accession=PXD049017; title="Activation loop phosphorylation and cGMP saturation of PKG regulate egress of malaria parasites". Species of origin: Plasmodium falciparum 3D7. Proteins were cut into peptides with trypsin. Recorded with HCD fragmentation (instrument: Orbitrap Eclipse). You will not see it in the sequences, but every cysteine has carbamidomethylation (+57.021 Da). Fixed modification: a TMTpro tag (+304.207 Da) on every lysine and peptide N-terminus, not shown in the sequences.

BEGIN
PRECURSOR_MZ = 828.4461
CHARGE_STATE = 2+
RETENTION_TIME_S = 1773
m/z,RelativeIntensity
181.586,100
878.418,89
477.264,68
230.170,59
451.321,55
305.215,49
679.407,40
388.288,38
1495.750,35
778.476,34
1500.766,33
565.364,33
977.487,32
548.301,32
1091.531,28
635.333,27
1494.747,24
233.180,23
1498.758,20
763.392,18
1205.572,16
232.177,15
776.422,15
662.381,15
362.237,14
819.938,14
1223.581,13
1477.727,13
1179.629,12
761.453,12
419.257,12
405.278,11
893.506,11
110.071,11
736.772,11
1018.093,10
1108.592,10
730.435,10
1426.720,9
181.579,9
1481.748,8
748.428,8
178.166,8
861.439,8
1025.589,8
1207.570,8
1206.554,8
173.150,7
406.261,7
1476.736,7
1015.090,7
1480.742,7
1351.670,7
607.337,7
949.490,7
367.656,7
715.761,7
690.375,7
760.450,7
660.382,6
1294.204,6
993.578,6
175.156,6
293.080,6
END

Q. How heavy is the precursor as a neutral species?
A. The m/z less the proton mass (1.00728), all multiplied by 2, is 1654.878 Da.

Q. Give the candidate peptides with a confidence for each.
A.
1) GDASQDVNNK, 99%

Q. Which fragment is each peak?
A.
mz,ion
451.321,y1
565.364,y2
679.407,y3
778.476,y4
893.506,y5
1108.592,y7
1179.629,y8
362.237,b1
477.264,b2
548.301,b3
635.333,b4
763.392,b5
878.418,b6
977.487,b7
1091.531,b8
1205.572,b9
662.381,y3-NH3
761.453,y4-NH3
607.337,a4
949.490,a7
819.938,p-NH3^2
305.215,intact tag

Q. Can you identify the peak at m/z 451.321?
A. m/z 451.321 = y1; the last residue (K), charge 1+.

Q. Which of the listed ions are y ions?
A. y1, y2, y3, y4, y5, y7 and y8.

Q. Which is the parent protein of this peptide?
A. OTU-like cysteine protease (PF3D7_1031400.2, A0A144A039), residues 623 to 632 (not unique: other genes encoding it, 1).